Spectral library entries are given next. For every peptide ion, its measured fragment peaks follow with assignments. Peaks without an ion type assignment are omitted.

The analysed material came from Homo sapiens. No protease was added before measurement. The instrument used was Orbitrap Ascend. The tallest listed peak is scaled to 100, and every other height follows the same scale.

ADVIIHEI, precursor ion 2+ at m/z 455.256
398.204 (100) y3
511.288 (69) y4
624.372 (64) y5
251.150 (48) int IH
723.440 (40) y6
364.234 (33) int IIH
267.109 (32) int HE
493.277 (31) y4-H2O
380.193 (29) y3-H2O
159.077 (23) a2
110.071 (23) immonium H
185.165 (22) int VI-CO
187.071 (21) b2
286.140 (20) b3
838.464 (19) y7
463.302 (14) int VIIH
187.108 (14) int DV-CO
243.134 (11) y2-H2O
353.218 (10) y6-H2O++
132.102 (8) y1
249.098 (8) int HE-H2O
223.156 (6) int IH-CO
258.146 (6) a3
213.160 (5) int VI
606.360 (4) y5-H2O
239.114 (4) int HE-CO
328.187 (4) int DVI
705.429 (3) y6-H2O
215.103 (3) int DV
Conf.: 99%

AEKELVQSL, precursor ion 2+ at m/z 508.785
219.134 (100) y2
670.378 (80) b6
571.310 (39) b5
132.102 (39) y1
885.475 (38) b8
798.440 (37) b7
816.483 (36) y7
329.182 (29) b3
173.092 (22) a2
780.427 (22) b7-H2O
470.296 (16) int KELV
458.225 (16) b4
201.123 (15) y2-H2O
652.367 (13) b6-H2O
347.194 (11) y3
553.299 (10) b5-H2O
399.721 (10) b7++
440.214 (9) b4-H2O
311.172 (9) b3-H2O
Conf.: 99%